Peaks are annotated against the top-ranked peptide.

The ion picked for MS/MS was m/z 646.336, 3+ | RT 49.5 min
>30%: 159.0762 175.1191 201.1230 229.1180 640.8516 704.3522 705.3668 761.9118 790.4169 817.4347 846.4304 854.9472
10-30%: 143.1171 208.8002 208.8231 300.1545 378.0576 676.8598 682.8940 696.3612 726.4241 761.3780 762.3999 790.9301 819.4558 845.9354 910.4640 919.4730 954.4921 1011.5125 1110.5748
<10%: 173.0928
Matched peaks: 175.1191 is y1 +R, 704.3522 is y6, 817.4347 is y7 +I, 1011.5125 is y8 +H(cam), 1110.5748 is y9 +V, 640.8516 is y11++ +GL, 705.3668 is y12++ +E, 761.9118 is y13++ +I, 790.4169 is y14++ +G, 854.9472 is y15++ +E, 919.4730 is y16++ +E, 229.1180 is b2 +VE, 300.1545 is y5-H2O++, 696.3612 is y12-H2O++, 845.9354 is y15-H2O++, 846.4304 is y15-NH3++, 910.4640 is y16-H2O++, 201.1230 is a2
Top hit: VEEGIEGLVH(cam)ISELAER
Probability: 0.70
Next best: another sequence or form (0.30)

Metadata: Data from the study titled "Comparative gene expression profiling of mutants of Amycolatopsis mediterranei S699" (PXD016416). Sample: Amycolatopsis mediterranei S699. Cells lysed in SDS/DTT buffer with heat-freeze cycles and bead beating, acetone/TCA precipitation, trypsin digestion (in-solution or in-gel), nanoLC C18 reversed-phase with data-dependent MS/MS on an Orbitrap. Sample conditions: material: cells. For digestion, trypsin was used. Instrument | Q Exactive.